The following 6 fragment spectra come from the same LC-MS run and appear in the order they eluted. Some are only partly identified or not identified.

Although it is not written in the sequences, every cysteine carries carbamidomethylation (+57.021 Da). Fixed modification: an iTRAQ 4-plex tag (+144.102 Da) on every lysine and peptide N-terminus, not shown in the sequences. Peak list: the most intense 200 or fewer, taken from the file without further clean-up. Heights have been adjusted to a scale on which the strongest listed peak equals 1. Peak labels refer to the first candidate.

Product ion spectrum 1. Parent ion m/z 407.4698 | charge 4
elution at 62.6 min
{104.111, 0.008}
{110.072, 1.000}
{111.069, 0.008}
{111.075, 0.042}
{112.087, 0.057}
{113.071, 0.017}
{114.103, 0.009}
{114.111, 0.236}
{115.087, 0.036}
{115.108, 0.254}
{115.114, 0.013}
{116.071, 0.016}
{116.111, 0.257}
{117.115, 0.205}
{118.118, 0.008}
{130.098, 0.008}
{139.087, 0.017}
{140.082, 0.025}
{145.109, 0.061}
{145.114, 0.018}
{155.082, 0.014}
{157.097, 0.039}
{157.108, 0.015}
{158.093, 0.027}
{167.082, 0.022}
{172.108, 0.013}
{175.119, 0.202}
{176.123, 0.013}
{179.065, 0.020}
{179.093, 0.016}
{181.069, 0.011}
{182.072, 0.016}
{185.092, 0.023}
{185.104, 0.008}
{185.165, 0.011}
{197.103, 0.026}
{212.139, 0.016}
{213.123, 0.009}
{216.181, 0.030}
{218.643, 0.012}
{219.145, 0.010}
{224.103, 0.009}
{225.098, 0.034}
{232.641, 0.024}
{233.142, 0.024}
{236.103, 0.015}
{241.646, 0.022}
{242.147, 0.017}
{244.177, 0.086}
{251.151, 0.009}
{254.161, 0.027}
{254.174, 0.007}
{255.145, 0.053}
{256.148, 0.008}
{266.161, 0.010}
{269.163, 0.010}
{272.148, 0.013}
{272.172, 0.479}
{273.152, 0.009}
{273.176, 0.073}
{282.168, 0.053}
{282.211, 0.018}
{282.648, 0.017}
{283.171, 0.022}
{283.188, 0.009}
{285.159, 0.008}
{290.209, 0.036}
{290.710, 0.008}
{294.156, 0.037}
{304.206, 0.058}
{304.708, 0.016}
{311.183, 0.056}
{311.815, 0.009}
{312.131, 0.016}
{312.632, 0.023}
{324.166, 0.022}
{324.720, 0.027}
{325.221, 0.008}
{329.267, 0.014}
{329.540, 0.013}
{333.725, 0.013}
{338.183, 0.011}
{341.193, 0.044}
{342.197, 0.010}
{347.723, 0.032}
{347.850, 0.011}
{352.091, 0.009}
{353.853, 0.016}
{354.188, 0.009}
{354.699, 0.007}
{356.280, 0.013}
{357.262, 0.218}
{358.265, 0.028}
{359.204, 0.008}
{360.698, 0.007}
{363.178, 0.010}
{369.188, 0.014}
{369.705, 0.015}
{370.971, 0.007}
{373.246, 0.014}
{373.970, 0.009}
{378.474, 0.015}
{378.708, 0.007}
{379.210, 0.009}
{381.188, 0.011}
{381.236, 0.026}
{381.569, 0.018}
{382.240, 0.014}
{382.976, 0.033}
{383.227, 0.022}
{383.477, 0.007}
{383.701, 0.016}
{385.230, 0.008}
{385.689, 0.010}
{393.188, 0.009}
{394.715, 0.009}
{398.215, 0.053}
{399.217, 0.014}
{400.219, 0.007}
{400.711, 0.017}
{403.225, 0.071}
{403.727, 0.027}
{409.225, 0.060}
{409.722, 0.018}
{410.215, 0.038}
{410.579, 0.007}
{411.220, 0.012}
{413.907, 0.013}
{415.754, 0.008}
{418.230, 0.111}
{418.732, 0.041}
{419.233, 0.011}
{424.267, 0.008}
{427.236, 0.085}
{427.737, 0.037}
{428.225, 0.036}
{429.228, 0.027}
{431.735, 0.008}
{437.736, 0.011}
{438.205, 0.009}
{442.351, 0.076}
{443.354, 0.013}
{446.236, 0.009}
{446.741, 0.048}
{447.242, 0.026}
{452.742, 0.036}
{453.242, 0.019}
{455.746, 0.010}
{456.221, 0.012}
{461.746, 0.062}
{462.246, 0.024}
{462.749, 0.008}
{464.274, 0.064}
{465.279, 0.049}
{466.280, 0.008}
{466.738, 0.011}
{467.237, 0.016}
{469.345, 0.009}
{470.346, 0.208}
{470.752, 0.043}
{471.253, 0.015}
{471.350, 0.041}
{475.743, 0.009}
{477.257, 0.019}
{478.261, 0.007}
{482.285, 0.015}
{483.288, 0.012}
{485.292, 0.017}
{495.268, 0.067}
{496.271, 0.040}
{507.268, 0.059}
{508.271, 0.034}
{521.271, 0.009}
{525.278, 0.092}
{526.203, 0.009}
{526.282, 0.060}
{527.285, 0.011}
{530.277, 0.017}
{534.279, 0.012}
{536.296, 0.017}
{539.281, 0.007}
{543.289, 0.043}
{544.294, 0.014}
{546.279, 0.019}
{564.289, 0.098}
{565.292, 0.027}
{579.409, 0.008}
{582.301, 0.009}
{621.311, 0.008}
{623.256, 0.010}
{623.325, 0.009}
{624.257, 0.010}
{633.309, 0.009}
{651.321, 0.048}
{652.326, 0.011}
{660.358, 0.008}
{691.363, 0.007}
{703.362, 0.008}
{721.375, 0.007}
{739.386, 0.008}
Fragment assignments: imm. H 110.072, imm. H M+1 111.075, imm. R-NH3 112.087, reporter ion 114.103, reporter ion 114.111, reporter ion 115.108, reporter ion 115.114, reporter ion 116.111, reporter ion 117.115, reporter ion M+1 118.118, intact tag 145.109, int PG 155.082, int SP-CO 157.097, y1-H2O 157.108, y1-NH3 158.093, int SP-H2O 167.082, y1 175.119, y1 M+1 176.123, int SP 185.092, int HS-CO 197.103, a1 216.181, int HS 225.098, b1 244.177, int LH 251.151, y2-H2O 254.161, y2-NH3 255.145, y2-NH3 M+1 256.148, y2 272.172, y2 M+1 273.176, b4²⁺ 304.206, b4²⁺ M+1 304.708, int PGR 311.183, y8³⁺ 311.815, y5²⁺ 312.131, a2 329.267, int LHS 338.183, y3-H3PO4 341.193, y3-H3PO4 M+1 342.197, b5²⁺ 347.723, int PSS(ph) 352.091, b2 357.262, b2 M+1 358.265, y7-H3PO4²⁺ 369.705, precursor-H3PO4⁴⁺ 382.976, precursor-H3PO4⁴⁺ M+1 383.227, precursor-H3PO4⁴⁺ M+2 383.477, int SPGR 398.215, int SPGR M+1 399.217, int SPGR M+2 400.219, b7-H2O²⁺ 415.754, y8-H3PO4²⁺ 418.230, y8-H3PO4²⁺ M+1 418.732, y8-H3PO4²⁺ M+2 419.233, y4-H3PO4 428.225, a3 442.351, a3 M+1 443.354, y9-H3PO4²⁺ 461.746, y9-H3PO4²⁺ M+1 462.246, y9-H3PO4²⁺ M+2 462.749, b3 470.346, b3 M+1 471.350, int PGRPS 495.268, int PGRPS M+1 496.271, y5-H3PO4 525.278, y4 526.203, y5-H3PO4 M+1 526.282, y5-H3PO4 M+2 527.285, y10-H3PO4²⁺ 530.277, y5 623.256
Candidate sequences:
- VLLHSPGRPSS(ph)PR | probable, 95%

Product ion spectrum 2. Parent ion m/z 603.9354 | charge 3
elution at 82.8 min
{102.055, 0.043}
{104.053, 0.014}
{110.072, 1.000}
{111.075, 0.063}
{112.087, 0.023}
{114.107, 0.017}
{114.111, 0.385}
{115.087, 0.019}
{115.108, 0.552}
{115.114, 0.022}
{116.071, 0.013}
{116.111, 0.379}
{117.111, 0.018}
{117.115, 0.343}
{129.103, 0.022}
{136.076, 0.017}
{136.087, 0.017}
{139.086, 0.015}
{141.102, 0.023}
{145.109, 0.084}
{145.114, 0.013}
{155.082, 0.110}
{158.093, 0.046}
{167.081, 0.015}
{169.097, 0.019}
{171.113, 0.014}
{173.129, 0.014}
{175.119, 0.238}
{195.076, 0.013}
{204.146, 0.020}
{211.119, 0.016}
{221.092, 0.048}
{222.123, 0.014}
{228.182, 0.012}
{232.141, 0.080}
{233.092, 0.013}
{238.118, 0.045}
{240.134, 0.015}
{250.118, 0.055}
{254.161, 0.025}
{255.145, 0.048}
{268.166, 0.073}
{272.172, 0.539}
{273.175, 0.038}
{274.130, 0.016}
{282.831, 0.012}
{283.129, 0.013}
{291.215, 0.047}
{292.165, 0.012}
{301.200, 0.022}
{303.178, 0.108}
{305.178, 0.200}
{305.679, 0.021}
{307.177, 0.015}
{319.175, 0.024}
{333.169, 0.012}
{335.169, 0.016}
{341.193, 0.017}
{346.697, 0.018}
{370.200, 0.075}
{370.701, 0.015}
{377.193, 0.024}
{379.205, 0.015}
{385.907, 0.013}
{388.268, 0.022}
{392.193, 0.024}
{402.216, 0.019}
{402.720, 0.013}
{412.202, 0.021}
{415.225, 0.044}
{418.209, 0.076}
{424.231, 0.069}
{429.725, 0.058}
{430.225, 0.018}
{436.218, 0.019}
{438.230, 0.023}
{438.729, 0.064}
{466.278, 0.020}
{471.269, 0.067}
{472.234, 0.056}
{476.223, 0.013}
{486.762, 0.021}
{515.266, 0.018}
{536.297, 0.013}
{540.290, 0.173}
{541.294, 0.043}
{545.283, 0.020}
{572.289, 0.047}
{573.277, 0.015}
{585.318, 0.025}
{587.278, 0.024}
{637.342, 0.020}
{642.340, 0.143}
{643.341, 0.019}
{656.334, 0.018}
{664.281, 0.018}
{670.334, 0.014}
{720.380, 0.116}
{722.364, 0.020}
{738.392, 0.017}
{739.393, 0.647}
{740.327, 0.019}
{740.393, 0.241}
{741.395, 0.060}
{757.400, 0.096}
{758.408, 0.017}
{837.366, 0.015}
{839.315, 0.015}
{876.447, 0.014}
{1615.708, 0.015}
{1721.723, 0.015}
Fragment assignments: imm. M 104.053, imm. H 110.072, imm. H M+1 111.075, imm. R-NH3 112.087, reporter ion 114.107, reporter ion 114.111, reporter ion 115.108, reporter ion 115.114, reporter ion 116.111, reporter ion 117.111, reporter ion 117.115, int AP-CO 141.102, intact tag 145.109, int PG 155.082, y1-NH3 158.093, int AP 169.097, int GL 171.113, y1 175.119, a1 204.146, b1 232.141, int APA 240.134, y2-H2O 254.161, y2-NH3 255.145, int PGL 268.166, y2 272.172, y2 M+1 273.175, b2 303.178, y3-H3PO4 341.193, y7-H3PO4²⁺ 370.200, y7-H3PO4²⁺ M+1 370.701, b8-H3PO4²⁺ 438.230, y8-H3PO4²⁺ 438.729, b4 471.269, y4-H3PO4 472.234, b10-H3PO4²⁺ 515.266, b5-H3PO4 540.290, b5-H3PO4 M+1 541.294, y5-H3PO4 585.318, b6-H3PO4 637.342, y6-H3PO4 642.340, y6-H3PO4 M+1 643.341, b7-H3PO4 738.392, y7-H3PO4 739.393, y7-H3PO4 M+1 740.393, y7-H3PO4 M+2 741.395, y7 837.366, y8-H3PO4 876.447
Candidate sequences:
- SAPAS(ph)PTHPGLMS(ph)PR | confident, 98%

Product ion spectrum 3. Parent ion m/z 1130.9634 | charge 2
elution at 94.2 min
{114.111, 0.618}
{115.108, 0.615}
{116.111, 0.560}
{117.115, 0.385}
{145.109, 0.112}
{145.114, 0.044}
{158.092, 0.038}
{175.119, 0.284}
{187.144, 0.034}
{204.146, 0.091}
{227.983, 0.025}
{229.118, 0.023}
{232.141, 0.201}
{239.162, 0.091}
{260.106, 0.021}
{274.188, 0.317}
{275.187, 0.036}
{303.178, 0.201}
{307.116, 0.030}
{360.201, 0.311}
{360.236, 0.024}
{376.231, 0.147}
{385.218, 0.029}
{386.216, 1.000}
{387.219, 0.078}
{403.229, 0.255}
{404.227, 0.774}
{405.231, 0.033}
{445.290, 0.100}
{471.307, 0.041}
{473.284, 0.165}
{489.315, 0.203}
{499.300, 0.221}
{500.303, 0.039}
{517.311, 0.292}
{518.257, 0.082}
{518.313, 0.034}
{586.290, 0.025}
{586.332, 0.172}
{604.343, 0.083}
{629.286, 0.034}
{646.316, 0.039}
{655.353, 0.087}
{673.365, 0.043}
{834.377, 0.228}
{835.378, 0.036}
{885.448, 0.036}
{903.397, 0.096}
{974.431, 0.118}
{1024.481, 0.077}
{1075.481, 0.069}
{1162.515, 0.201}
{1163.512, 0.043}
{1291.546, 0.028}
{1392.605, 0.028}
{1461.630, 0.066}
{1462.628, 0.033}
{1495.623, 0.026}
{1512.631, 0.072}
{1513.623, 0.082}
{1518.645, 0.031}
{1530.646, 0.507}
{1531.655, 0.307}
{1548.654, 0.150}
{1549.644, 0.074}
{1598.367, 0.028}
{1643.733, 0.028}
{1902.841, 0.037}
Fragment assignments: reporter ion 114.111, reporter ion 115.108, reporter ion 116.111, reporter ion 117.115, intact tag 145.109, y1-NH3 158.092, y1 175.119, a1 204.146, int EV 229.118, b1 232.141, int MQ 260.106, y2 274.188, a2 275.187, b2 303.178, a3 376.231, y3-H2O 385.218, b3-H2O 386.216, b3-H2O M+1 387.219, y3 403.229, b3 404.227, b3 M+1 405.231, a4 489.315, b4-H2O 499.300, b4-H2O M+1 500.303, b4 517.311, y4 518.257, b4 M+1 518.313, b5-H2O 586.332, b5 604.343, y5-NH3 629.286, y5 646.316, b6-H3PO4 673.365, y7 834.377, y7 M+1 835.378, y8-H3PO4 903.397, y9-H3PO4 974.431, y10-H3PO4 1075.481, y11-H3PO4 1162.515, y11-H3PO4 M+1 1163.512, y13-H3PO4 1392.605
Candidate sequences:
- SATLSS(ph)TESTAS(ph)GMQDEVR | probable, 95%

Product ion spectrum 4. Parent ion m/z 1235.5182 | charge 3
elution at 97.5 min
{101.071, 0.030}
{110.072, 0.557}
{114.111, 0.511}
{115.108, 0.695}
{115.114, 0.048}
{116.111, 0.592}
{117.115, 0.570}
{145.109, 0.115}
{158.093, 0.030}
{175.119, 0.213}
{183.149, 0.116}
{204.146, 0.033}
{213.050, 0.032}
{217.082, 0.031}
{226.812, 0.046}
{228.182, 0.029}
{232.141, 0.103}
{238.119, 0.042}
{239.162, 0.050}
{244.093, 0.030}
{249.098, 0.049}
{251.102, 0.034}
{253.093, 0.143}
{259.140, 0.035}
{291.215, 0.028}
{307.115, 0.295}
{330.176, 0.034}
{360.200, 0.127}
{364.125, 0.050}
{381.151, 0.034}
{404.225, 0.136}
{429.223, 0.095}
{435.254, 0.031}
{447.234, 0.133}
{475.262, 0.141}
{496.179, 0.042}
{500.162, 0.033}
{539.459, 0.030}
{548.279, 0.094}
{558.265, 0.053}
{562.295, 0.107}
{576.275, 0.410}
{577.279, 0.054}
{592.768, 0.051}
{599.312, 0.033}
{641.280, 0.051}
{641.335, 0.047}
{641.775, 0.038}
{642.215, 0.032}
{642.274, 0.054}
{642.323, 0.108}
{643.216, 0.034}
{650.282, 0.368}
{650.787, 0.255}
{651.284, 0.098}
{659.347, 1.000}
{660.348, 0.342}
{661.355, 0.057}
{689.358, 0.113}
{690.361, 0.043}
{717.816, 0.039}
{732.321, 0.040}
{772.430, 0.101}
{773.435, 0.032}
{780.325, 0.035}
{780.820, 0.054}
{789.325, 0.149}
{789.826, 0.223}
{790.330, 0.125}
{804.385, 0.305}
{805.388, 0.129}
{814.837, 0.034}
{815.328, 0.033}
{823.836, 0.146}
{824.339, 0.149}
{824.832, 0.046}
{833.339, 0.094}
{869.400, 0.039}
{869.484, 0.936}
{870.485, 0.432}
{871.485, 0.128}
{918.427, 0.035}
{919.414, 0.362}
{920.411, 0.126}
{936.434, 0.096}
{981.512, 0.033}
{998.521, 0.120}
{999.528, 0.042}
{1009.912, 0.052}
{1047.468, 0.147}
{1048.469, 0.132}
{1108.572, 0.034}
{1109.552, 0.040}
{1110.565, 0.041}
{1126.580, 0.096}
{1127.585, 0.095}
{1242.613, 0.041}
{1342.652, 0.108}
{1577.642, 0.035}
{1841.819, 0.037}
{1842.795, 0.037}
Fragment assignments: none
Candidate sequences: not identified

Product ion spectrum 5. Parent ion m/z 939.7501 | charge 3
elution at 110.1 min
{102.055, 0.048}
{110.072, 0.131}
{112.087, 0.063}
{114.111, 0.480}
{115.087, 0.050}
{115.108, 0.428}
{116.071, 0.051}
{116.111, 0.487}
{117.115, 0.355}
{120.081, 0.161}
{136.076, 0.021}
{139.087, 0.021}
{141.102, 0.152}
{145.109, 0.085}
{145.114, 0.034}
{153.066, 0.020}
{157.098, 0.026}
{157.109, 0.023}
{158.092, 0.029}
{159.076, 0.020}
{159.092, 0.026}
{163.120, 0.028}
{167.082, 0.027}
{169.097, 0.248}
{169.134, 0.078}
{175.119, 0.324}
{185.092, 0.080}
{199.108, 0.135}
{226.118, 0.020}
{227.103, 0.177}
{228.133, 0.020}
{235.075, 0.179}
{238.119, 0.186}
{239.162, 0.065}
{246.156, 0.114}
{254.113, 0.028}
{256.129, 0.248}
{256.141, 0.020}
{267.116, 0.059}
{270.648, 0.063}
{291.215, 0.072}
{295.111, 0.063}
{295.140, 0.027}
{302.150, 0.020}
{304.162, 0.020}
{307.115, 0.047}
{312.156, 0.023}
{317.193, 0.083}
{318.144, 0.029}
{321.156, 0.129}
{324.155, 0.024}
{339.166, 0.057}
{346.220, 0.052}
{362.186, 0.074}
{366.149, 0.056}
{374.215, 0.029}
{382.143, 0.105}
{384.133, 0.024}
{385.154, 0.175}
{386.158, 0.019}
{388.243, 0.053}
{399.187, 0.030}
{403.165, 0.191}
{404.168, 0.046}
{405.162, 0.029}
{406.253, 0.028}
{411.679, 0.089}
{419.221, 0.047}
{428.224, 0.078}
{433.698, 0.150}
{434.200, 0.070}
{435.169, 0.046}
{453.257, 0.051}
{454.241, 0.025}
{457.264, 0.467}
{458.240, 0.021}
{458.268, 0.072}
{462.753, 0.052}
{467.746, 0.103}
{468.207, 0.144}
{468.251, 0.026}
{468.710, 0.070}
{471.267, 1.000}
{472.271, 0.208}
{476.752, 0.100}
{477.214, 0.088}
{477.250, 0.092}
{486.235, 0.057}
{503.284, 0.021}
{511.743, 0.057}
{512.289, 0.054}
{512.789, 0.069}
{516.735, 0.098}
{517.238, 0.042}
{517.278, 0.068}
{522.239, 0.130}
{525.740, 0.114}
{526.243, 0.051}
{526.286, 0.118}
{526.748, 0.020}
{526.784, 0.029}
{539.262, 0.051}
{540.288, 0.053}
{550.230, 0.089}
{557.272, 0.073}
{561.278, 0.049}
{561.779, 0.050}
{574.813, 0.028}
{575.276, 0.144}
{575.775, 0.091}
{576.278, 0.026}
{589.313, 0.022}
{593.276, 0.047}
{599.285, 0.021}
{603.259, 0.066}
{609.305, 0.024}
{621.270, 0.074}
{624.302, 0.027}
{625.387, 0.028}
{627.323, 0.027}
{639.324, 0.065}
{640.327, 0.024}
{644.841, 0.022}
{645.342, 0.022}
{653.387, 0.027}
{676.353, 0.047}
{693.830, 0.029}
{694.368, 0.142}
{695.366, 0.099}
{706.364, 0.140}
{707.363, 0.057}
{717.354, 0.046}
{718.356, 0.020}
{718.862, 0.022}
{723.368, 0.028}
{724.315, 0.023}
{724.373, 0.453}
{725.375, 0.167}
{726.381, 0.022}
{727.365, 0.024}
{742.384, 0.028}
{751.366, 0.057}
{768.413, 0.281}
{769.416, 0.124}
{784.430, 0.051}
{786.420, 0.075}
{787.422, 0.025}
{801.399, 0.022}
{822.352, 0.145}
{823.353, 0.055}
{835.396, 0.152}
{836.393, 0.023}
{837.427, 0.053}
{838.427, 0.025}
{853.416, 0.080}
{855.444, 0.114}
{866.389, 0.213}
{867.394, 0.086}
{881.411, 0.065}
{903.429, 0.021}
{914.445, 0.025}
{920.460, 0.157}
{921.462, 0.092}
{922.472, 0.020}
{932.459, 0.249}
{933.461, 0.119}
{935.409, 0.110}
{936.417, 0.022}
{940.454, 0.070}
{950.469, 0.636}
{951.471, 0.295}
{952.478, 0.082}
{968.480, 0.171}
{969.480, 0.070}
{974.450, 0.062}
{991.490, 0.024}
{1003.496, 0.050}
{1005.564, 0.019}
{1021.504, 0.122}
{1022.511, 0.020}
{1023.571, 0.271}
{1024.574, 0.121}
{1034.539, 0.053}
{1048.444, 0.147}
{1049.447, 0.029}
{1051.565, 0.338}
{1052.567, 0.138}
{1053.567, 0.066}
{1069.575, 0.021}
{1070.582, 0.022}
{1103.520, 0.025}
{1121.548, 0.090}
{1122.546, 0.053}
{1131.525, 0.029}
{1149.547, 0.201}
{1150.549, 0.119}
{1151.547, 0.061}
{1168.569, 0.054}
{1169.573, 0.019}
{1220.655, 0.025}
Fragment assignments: imm. E 102.055, imm. R-NH3 112.087, reporter ion 114.111, reporter ion 115.108, reporter ion 116.111, reporter ion 117.115, imm. F 120.081, int PA-CO 141.102, intact tag 145.109, int SP-CO 157.098, y1-H2O 157.109, y1-NH3 158.092, int AS 159.076, int SP-H2O 167.082, int PA 169.097, y1 175.119, int SP 185.092, int PE-CO 199.108, int PGA 226.118, int PE 227.103, int SM(ox) 235.075, int PAS-H2O 238.119, y2 246.156, int PAS 256.129, int M(ox)F-CO 267.116, y6-H3PO4²⁺ 270.648, int M(ox)F 295.111, int PVD 312.156, y3 317.193, int PEP 324.155, int M(ox)FA 366.149, y4 374.215, int SM(ox)F 382.143, b2 388.243, int PVDS 399.187, y8-NH3²⁺ 403.165, y8²⁺ 411.679, b7-H3PO4²⁺ 428.224, b6²⁺ 433.698, b6²⁺ M+1 434.200, y5-NH3 454.241, b3-H3PO4 457.264, b3-H3PO4 M+1 458.268, b7-H2O²⁺ 468.207, b7-H2O²⁺ M+1 468.710, y5 471.267, y5 M+1 472.271, b8-H3PO4²⁺ 476.752, b7²⁺ 477.214, b8-H3PO4²⁺ M+1 477.250, b8-H2O²⁺ 516.735, b8-H2O²⁺ M+1 517.238, b8²⁺ 525.740, b8²⁺ M+1 526.243, b9-H3PO4²⁺ 526.286, b8²⁺ M+2 526.748, b9-H3PO4²⁺ M+1 526.784, y6-H3PO4 540.288, int PASM(ox)F 550.230, b10-H3PO4²⁺ 574.813, b9²⁺ 575.276, b9²⁺ M+1 575.775, b9²⁺ M+2 576.278, int PVPASM(ox) 599.285, int PASM(ox)FA 621.270, y7-H3PO4 627.323, b5-H3PO4 653.387, b12-H2O²⁺ 693.830, a5 723.368, y8-H3PO4 724.373, y8-H3PO4 M+1 725.375, y8-H3PO4 M+2 726.381, b13-H3PO4²⁺ 727.365, b5 751.366, b6-H3PO4 768.413, b6-H3PO4 M+1 769.416, y8 822.352, y8 M+1 823.353, y17-H3PO4²⁺ 835.396, y9-H3PO4 853.416, b7-H3PO4 855.444, b6 866.389, b6 M+1 867.394, b7-H2O 935.409, b7-H2O M+1 936.417, y10-H3PO4 950.469, y10-H3PO4 M+1 951.471, y10-H3PO4 M+2 952.478, y11-H3PO4 1021.504, y11-H3PO4 M+1 1022.511, y10 1048.444, y10 M+1 1049.447, b9-H3PO4 1051.565, b9-H3PO4 M+1 1052.567, b9-H3PO4 M+2 1053.567, a9 1121.548, a9 M+1 1122.546, b9-H2O 1131.525, b9 1149.547, b9 M+1 1150.549, b9 M+2 1151.547, y12-H3PO4 1168.569, y12-H3PO4 M+1 1169.573
Candidate sequences:
- SRS(ph)PVDSPVPASM(ox)FAPEPSS(ph)PGAAR | confident, 98%

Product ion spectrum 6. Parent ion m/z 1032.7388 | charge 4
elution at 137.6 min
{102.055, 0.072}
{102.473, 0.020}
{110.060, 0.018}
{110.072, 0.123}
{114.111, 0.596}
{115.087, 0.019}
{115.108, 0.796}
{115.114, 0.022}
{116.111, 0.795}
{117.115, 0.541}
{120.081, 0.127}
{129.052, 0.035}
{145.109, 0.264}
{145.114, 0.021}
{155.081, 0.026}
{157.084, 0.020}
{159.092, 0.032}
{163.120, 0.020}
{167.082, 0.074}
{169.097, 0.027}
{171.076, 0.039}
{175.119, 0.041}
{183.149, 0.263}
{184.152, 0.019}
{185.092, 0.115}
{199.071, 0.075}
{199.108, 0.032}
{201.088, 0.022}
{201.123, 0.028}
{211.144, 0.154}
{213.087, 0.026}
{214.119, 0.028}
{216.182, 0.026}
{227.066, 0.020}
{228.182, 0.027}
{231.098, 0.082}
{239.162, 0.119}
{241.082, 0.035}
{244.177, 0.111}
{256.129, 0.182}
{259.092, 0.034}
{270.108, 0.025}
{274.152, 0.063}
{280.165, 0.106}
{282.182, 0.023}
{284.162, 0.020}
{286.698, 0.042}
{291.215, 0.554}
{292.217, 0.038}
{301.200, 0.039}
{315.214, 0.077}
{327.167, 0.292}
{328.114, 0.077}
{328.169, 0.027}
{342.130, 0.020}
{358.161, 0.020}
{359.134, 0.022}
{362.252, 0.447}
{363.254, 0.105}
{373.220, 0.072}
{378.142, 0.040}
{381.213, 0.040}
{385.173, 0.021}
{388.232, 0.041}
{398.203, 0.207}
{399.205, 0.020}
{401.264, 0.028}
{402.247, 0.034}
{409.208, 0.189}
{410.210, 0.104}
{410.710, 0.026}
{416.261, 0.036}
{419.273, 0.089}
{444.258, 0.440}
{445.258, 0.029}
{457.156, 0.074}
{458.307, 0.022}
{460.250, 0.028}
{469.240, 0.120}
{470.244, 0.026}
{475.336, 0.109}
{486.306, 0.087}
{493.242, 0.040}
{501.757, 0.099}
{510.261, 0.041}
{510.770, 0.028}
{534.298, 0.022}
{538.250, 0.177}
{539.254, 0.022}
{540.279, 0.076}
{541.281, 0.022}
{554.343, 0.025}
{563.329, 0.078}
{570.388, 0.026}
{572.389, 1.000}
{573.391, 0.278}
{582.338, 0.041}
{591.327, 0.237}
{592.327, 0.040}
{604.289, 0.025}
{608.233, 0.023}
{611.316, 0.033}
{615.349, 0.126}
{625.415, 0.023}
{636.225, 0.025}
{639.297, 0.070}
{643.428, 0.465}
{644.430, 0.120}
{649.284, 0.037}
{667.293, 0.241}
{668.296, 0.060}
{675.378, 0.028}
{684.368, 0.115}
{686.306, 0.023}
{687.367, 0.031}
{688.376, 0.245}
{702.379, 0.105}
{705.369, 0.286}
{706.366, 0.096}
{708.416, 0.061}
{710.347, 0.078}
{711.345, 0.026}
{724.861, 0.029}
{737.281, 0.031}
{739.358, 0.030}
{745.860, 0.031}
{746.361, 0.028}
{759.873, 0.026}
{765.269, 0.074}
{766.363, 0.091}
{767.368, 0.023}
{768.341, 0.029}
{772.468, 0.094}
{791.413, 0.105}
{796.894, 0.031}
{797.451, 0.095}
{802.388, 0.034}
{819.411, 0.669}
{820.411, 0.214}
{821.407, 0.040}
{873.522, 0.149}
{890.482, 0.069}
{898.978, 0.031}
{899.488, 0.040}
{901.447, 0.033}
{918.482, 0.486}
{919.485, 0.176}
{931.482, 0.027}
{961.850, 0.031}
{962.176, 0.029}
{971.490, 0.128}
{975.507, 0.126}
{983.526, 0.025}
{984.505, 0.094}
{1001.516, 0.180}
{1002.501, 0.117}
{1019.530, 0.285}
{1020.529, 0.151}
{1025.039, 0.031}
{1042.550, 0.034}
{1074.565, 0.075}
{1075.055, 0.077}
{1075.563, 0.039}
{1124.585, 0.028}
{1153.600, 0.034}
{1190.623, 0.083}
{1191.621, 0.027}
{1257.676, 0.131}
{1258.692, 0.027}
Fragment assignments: imm. E 102.055, reporter ion 114.111, reporter ion 115.108, reporter ion 115.114, reporter ion 116.111, reporter ion 117.115, imm. F 120.081, intact tag 145.109, int PS-H2O 167.082, int AP 169.097, int PL-CO 183.149, int PL-CO M+1 184.152, int PS 185.092, int TP 199.108, int AE 201.088, int VT 201.123, int PL 211.144, int ET-H2O 213.087, int NV 214.119, a1 216.182, int ET 231.098, int EE-H2O 241.082, b1 244.177, int PSA 256.129, int EE 259.092, int APL 282.182, y4²⁺ 286.698, y1 291.215, y1 M+1 292.217, b2 315.214, int EEV 358.161, y2 362.252, y2 M+1 363.254, int PLS(ph) 378.142, int PSAE 385.173, int KD 388.232, a3 416.261, b3 444.258, b3 M+1 445.258, y3-NH3 458.307, y3 475.336, a4 563.329, y4 572.389, y4 M+1 573.391, b4 591.327, b4 M+1 592.327, int PLS(ph)EE 636.225, y5 643.428, y5 M+1 644.430, b5 705.369, b5 M+1 706.366, int PLS(ph)EEE 765.269, y6 772.468, a6 791.413, b6-NH3 802.388, b6 819.411, b6 M+1 820.411, y7 873.522, a7 890.482, b7-NH3 901.447, b7 918.482, b7 M+1 919.485, b8-H2O 1001.516, b8-NH3 1002.501, b8 1019.530, b8 M+1 1020.529, y18-H3PO4²⁺ 1074.565, y11 1257.676
Candidate sequences:
- VAEFNNVTPLS(ph)EEEVTSVKDM(ox)S(ph)PSAETEAPLAK | possible, 55%
- VAEFNNVTPLSEEEVTS(ph)VKDM(ox)S(ph)PSAETEAPLAK | unlikely, 10%
- VAEFNNVTPLS(ph)EEEVTS(ph)VKDM(ox)SPSAETEAPLAK | unlikely, 10%
- VAEFNNVTPLSEEEVT(ph)SVKDM(ox)S(ph)PSAETEAPLAK | unlikely, 5%

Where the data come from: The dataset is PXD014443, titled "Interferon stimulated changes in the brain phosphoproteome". organism=Mus musculus. The sample: material: primary astrocytes; extract: singly phosphorylated peptides; fraction: 2. The protein sample was treated with trypsin for digestion. Acquisition was done on Q Exactive.